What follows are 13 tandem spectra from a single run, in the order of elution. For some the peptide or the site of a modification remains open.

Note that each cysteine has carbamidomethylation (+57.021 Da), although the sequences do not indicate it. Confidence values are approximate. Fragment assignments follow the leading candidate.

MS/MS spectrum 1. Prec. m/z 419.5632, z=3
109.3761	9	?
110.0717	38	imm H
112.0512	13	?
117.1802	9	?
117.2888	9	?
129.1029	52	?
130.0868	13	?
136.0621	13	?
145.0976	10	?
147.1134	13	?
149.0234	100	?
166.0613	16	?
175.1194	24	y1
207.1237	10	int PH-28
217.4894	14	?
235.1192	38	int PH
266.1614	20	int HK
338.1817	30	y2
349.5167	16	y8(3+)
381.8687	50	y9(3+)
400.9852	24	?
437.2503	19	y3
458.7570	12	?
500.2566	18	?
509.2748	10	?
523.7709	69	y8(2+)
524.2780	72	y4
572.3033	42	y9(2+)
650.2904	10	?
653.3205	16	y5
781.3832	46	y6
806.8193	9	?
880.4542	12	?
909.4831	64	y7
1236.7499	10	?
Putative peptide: IPHKQESVYR
Confidence: 99%

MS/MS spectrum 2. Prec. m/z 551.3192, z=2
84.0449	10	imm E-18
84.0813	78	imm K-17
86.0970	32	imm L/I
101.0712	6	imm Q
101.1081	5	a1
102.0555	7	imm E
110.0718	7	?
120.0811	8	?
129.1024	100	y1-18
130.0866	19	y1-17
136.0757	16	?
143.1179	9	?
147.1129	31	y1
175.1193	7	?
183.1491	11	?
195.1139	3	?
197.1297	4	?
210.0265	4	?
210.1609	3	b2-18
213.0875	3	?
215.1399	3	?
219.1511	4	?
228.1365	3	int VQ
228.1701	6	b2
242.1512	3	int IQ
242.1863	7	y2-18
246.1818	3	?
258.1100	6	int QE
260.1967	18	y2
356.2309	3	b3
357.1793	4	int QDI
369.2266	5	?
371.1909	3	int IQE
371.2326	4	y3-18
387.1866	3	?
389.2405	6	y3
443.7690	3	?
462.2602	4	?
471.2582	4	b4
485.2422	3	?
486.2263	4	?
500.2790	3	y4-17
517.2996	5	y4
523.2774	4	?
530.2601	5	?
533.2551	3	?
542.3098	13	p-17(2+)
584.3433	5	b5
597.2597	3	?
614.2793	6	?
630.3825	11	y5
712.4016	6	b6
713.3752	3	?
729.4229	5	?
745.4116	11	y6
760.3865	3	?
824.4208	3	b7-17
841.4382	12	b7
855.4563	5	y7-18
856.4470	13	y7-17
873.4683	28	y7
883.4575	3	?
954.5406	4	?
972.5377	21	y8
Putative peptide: KVQDIQELK selected as M+1
Confidence: 99%

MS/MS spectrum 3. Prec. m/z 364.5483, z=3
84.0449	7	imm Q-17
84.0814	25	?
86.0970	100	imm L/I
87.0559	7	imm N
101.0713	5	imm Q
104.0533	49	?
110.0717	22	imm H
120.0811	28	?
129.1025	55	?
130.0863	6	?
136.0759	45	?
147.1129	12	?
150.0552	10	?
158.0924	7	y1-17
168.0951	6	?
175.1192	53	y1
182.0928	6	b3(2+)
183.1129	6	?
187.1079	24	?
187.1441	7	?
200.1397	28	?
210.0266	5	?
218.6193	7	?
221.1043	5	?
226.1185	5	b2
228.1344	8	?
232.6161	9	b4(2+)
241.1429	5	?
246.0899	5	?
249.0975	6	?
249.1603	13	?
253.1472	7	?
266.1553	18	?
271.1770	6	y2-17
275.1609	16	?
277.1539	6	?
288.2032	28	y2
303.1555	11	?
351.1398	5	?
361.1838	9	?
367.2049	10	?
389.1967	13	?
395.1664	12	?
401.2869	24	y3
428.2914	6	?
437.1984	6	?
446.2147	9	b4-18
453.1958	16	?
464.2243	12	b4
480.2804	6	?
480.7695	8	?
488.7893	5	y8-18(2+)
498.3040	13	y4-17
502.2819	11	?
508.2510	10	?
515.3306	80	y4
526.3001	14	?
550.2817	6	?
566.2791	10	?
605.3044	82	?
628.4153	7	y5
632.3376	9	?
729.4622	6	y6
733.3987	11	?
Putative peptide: PQHTLNLLR
Confidence: 99%

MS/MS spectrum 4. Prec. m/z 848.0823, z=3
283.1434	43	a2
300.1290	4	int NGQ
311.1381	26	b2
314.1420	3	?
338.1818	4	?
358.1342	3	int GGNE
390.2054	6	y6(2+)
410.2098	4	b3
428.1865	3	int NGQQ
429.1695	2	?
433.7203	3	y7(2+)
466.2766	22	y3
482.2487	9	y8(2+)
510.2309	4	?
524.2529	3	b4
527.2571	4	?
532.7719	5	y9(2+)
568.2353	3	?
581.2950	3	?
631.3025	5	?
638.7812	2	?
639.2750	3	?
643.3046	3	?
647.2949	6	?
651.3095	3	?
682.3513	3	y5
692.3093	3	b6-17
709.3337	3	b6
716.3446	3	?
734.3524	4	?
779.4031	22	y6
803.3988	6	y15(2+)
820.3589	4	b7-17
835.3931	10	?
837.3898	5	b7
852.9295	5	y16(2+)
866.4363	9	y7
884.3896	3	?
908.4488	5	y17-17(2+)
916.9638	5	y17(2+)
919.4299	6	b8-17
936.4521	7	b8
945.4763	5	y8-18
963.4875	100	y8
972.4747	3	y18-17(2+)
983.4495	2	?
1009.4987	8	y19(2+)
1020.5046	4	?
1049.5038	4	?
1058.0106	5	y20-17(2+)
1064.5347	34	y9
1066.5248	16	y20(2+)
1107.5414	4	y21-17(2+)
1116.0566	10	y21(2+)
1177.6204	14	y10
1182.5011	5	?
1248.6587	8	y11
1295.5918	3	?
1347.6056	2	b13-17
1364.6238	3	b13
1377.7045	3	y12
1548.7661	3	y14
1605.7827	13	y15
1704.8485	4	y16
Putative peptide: FYVNGQQVGGNEALTPSPTDYRK selected as M+1
Confidence: 99%

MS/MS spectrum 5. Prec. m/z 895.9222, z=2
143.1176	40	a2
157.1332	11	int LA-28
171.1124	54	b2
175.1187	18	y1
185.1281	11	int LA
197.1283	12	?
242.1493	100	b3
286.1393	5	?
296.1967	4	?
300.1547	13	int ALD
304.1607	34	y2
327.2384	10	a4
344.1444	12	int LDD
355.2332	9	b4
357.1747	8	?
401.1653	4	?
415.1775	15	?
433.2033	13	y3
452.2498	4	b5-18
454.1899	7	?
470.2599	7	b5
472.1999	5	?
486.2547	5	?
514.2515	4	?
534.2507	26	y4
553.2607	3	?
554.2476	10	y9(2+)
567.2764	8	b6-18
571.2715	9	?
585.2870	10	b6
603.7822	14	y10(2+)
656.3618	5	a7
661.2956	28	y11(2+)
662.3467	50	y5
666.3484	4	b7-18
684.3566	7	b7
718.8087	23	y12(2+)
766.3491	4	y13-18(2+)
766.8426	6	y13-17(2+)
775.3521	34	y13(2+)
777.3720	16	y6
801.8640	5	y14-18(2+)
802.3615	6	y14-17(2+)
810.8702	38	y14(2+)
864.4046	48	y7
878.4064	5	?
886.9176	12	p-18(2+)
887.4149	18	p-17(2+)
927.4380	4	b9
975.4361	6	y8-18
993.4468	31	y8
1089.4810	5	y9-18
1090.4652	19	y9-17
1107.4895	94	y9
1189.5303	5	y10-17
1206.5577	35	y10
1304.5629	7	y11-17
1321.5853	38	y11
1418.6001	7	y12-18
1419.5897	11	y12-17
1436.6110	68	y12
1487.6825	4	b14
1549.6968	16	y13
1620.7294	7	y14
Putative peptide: GLALDDVNESDKTEER
Confidence: 99%

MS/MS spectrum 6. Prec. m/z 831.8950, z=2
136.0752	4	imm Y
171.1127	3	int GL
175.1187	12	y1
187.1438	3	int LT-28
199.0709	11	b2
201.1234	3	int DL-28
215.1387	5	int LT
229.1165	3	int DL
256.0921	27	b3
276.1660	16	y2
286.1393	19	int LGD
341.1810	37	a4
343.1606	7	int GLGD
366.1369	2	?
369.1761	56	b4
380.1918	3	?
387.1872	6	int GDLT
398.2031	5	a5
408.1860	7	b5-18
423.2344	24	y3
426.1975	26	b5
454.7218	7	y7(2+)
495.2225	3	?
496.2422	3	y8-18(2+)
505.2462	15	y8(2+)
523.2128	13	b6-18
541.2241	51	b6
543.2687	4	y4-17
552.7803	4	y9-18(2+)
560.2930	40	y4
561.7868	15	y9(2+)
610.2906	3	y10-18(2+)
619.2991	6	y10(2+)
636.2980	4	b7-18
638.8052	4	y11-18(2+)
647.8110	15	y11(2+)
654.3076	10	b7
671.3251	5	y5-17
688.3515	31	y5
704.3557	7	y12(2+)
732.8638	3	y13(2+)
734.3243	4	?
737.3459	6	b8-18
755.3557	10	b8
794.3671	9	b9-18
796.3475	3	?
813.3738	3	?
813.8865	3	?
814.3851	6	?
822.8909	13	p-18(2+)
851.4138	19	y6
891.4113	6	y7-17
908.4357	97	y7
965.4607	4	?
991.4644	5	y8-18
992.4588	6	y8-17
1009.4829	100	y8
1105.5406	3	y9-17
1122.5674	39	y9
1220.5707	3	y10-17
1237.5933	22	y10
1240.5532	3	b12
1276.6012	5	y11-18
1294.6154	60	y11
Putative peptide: TN(-nh3)GLGDLTGYQHFTR
Confidence: 75%

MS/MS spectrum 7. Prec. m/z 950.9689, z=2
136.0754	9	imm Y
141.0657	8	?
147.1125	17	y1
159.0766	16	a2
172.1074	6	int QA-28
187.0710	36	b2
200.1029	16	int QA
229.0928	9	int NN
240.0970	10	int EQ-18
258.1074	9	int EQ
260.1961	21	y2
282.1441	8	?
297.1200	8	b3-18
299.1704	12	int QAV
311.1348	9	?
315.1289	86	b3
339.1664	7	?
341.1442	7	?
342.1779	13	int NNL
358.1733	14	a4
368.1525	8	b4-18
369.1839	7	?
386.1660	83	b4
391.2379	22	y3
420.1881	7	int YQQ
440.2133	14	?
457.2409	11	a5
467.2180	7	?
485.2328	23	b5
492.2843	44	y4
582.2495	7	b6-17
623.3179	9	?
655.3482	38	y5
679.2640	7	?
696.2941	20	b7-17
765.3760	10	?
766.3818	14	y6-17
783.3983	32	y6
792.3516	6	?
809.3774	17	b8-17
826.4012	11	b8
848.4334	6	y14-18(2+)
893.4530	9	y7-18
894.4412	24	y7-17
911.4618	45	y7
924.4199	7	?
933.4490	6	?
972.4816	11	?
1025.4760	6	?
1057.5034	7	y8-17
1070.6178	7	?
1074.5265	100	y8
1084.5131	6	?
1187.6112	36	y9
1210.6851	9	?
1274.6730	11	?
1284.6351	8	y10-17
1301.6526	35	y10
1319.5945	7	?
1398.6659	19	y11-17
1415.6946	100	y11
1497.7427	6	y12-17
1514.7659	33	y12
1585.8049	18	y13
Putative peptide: GEQAVNNLYQQYTMLK selected as M+1
Confidence: 99%

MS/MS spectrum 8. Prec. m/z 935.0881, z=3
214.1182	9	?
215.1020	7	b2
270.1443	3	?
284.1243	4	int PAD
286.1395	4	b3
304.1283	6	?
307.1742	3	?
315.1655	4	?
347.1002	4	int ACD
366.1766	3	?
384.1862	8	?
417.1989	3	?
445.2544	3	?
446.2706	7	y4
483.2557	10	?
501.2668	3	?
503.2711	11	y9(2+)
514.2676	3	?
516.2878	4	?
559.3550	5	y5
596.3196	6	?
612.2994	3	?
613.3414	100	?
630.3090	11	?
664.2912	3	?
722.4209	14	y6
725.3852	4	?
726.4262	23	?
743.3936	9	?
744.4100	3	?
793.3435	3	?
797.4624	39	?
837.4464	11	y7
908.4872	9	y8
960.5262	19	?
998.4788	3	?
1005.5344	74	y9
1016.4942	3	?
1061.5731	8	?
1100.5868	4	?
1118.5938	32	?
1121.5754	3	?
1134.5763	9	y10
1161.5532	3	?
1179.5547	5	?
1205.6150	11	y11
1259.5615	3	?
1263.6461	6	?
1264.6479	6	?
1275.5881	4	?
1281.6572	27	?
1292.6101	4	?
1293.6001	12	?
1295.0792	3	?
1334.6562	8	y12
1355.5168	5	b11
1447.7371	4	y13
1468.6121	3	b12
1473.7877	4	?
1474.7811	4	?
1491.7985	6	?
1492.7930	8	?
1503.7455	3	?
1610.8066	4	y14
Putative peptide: DVACDWDDSKYLEAEPADYITVAR selected as M+1
Confidence: 99%

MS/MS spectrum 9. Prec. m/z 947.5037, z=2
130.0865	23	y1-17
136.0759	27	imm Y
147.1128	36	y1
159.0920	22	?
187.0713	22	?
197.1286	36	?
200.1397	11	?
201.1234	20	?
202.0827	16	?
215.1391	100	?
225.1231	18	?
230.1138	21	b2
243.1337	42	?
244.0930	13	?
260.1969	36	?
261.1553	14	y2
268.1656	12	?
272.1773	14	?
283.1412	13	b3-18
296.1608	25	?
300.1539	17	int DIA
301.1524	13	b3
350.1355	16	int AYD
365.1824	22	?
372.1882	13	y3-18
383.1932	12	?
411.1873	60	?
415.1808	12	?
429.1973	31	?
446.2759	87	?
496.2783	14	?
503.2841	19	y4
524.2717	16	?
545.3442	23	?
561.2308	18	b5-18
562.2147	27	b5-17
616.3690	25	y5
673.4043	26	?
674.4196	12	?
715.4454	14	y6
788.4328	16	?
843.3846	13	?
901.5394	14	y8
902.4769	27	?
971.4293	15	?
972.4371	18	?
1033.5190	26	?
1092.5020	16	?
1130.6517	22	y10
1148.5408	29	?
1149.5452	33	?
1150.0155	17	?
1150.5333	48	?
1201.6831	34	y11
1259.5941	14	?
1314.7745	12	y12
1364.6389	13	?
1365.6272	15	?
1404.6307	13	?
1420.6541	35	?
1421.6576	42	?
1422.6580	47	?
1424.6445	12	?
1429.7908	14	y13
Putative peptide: QTAYDIATQSVVLLENK selected as M+1
Confidence: 99%

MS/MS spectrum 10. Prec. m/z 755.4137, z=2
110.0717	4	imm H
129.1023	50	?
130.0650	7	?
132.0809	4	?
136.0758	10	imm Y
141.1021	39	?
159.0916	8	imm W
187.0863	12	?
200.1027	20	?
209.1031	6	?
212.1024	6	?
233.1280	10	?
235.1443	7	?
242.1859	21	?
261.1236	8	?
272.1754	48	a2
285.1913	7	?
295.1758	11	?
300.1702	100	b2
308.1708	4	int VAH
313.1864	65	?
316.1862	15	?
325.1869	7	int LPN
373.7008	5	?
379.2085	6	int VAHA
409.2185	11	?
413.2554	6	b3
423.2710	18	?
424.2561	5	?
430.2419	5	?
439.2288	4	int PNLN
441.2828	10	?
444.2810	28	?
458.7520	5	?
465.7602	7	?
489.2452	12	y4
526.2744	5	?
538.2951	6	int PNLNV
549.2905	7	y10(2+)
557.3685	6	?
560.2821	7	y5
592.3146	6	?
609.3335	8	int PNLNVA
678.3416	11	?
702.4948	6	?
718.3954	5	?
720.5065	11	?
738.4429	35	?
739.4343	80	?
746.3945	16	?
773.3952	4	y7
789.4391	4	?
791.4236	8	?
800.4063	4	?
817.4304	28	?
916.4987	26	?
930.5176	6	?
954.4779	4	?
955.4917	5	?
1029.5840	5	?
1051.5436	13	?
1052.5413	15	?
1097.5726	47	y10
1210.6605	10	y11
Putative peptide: IWLPNLNVAHAVY
Confidence: 70%

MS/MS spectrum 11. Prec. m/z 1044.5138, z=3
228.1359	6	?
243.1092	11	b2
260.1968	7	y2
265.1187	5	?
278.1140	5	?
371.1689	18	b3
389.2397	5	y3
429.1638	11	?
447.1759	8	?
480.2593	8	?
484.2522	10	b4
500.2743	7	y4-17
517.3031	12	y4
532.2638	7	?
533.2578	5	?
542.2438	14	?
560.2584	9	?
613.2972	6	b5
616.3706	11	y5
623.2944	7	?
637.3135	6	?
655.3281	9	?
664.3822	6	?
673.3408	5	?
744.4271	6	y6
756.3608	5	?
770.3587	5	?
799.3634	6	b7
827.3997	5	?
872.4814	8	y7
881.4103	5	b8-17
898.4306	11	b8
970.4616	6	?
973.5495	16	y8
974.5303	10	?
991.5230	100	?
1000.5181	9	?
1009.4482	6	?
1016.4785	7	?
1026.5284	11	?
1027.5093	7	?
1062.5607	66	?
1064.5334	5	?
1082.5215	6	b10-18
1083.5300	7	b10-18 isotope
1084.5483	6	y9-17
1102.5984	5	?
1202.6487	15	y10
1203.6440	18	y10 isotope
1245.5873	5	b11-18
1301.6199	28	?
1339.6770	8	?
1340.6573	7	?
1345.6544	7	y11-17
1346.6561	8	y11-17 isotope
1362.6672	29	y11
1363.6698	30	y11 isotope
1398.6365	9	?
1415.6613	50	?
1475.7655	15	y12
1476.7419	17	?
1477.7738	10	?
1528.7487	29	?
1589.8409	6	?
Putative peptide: NQQIEADVTTYYNLLCTQTQQVQELK selected as M+3
Confidence: 95%

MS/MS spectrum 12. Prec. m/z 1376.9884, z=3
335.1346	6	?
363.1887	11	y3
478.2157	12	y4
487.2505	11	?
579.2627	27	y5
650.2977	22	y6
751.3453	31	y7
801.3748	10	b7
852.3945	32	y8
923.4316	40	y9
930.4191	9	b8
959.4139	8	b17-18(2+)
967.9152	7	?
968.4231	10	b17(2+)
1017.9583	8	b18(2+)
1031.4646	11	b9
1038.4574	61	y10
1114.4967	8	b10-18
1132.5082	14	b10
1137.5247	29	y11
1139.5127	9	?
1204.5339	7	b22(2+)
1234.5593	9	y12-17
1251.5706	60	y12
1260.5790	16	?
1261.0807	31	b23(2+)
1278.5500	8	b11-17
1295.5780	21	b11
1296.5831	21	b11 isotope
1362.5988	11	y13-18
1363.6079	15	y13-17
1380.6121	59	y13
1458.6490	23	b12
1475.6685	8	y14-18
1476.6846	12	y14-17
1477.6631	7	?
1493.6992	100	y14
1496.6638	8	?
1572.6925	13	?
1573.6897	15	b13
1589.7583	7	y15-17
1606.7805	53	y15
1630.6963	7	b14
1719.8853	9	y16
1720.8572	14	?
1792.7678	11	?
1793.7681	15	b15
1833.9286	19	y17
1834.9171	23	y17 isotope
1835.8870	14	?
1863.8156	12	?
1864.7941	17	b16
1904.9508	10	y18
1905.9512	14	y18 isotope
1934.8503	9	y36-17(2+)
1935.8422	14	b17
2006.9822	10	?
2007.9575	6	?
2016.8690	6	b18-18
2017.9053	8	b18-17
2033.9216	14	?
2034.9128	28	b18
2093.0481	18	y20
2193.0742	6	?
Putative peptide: IKENNSDETTYYN(deam)GYAAVSTANLILENVDATTATDSEK selected as M+2
Confidence: 80%
Close rivals: IKENNSDETTYYNGYAAVSTANLILENVDATTATDSEK selected as M+3 [10%]
A deamidated peptide is hard to tell from a heavier isotope of the unmodified one.

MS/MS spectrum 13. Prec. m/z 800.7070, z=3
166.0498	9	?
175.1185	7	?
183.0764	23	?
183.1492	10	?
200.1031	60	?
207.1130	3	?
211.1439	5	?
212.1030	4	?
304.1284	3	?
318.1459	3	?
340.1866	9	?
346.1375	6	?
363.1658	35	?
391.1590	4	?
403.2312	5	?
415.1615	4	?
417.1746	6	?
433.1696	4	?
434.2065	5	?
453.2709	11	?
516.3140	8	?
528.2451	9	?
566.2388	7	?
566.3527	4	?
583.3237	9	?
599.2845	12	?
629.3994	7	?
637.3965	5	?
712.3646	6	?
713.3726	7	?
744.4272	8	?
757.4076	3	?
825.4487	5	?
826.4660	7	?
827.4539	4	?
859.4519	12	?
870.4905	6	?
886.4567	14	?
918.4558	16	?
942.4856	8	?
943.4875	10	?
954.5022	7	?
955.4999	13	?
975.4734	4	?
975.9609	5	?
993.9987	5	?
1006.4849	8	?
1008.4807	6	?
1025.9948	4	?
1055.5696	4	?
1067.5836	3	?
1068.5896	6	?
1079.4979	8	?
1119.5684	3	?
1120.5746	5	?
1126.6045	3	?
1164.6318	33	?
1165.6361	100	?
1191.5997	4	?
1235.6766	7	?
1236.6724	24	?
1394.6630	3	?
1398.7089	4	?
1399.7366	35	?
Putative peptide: no confident match

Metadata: Sampled organism(s): Segatella baroniae B14. Sample conditions: strain: B14; material: cells; medium: M2-B. Enzyme used for proteolysis: trypsin. Setup: Q Exactive HF, HCD.